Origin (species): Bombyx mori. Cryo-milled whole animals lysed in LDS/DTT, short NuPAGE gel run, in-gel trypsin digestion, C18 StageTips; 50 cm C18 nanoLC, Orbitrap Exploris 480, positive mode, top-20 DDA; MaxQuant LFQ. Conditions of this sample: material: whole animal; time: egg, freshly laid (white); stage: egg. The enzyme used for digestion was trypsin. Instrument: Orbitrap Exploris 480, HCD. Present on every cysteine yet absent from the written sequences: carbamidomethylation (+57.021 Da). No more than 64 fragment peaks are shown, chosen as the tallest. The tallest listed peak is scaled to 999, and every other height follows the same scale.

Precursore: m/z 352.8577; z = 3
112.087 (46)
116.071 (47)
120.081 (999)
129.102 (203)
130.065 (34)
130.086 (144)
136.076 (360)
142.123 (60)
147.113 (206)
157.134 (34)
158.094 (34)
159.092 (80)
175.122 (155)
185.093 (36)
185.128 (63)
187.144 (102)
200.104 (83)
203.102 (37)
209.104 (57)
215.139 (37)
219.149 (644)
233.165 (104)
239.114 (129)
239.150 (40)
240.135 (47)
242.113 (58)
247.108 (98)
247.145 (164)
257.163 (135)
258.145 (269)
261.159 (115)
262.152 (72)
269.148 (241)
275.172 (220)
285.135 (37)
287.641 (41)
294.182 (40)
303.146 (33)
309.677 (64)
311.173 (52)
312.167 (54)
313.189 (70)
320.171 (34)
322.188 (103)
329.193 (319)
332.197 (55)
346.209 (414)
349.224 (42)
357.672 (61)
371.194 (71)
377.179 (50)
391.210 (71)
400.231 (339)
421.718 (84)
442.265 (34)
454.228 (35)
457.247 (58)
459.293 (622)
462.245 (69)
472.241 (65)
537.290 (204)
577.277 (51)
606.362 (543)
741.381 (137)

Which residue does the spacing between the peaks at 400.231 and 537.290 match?
Gap 137.059: histidine (H), residue mass 137.059.

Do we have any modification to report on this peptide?
No, none to report.

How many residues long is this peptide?
It contains 10 residues.

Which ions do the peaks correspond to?
175.122 y1; 329.193 y3; 400.231 y4; 537.290 y5; 269.148 y5^2; 741.381 y7; 371.194 y7^2; 421.718 y8^2; 472.241 y9^2; 215.139 b2; 158.094 y1-NH3; 312.167 y3-NH3; 187.144 a2; 112.087 imm. R-NH3; 120.081 imm. F

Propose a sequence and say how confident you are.
ITTGFHAPGR, 99%

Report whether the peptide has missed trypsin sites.
Zero missed sites.

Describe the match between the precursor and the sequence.
Using the theoretical m/z of 352.8577, one obtains an error of 0.0 ppm.

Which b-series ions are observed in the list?
b2.

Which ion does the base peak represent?
The m/z 120.081 peak is imm. F, meaning the immonium ion of phenylalanine.